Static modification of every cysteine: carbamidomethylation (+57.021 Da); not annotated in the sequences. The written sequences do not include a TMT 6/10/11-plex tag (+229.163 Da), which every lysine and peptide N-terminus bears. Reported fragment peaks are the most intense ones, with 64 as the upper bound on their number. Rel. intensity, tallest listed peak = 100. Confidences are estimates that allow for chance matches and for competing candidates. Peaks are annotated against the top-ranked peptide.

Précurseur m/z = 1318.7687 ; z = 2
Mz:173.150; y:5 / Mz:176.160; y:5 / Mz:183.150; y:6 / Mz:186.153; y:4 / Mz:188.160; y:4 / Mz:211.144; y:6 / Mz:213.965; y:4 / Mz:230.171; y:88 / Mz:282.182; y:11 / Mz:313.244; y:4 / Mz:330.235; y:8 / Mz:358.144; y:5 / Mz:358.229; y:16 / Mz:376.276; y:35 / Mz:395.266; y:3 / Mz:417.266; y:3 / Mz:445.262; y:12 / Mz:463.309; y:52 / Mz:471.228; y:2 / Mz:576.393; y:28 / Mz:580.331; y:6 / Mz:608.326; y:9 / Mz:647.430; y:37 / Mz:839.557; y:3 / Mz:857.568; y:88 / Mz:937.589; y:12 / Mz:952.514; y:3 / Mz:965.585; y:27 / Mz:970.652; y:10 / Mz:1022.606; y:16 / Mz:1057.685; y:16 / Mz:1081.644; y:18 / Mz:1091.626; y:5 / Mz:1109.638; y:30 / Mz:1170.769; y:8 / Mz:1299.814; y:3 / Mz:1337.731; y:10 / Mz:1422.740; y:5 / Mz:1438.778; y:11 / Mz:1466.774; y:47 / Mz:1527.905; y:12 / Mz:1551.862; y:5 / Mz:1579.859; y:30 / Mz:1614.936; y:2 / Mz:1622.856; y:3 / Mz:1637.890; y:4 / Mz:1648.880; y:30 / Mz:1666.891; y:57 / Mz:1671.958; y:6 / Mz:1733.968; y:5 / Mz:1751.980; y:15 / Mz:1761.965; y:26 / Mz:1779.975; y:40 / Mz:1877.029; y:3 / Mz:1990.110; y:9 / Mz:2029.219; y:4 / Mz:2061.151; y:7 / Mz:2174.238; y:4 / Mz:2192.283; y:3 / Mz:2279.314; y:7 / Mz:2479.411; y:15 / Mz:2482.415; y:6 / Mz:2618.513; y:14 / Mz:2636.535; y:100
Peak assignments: y1 at 376.276; y2 at 463.309; y3 at 576.393; y4 at 647.430; y6 at 857.568; y7 at 970.652; y8 at 1057.685; y9 at 1170.769; y10 at 1299.814; y12 at 1527.905; y13 at 1614.936; y14 at 1671.958; y15 at 2029.219; y16 at 2192.283; y17 at 2279.314; b1 at 358.229; b2 at 445.262; b3 at 608.326; b4 at 965.585; b5 at 1022.606; b6 at 1109.638; b8 at 1337.731; b9 at 1466.774; b10 at 1579.859; b11 at 1666.891; b12 at 1779.975; b13 at 1877.029; b14 at 1990.110; b15 at 2061.151; b16 at 2174.238; y6-H2O at 839.557; b6-H2O at 1091.626; b11-H2O at 1648.880; b12-H2O at 1761.965; a1 at 330.235; a2 at 417.266; a3 at 580.331; a4 at 937.589; a6 at 1081.644; a9 at 1438.778; a10 at 1551.862; a12 at 1751.980; precursor at 2636.535; internal LP-CO at 183.150; internal LP at 211.144; internal PIA at 282.182; internal PME at 358.144; internal LPIA at 395.266; internal PMEI at 471.228; tag ion at 230.171
Top hit: QSYKGSPMEISLPIALSK - firm, 99%
Chemical formula: C111[13C]12H205N24[15N]3O33S
Mass error: +0.0 ppm
Bonds covered: 16 of 17
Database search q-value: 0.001
From protein: Leukotriene A-4 hydrolase (LTA4H, P09960)
Position in protein: 80-97
Organism: Homo sapiens
Measured neutral mass: 2635.523 Da
Residues the ladder does not order: P7-M8

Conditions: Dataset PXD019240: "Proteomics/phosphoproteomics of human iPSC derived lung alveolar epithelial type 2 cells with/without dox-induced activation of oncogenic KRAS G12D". Organism(s): Homo sapiens. Recorded for this sample: strain: iPSC line with NKX2-1 GFP and SFTPC tdTomato reporters; material: iPSC-derived alveolar epithelial type 2 cells; genotype: doxycycline-inducible KRAS G12D in AAVS1; extract: whole proteome; tmt mix: doxycycline vs vehicle. Proteolysis was carried out with trypsin. The peptides were measured on Q Exactive HF-X. Note that fragments of known charge are reported as if singly charged.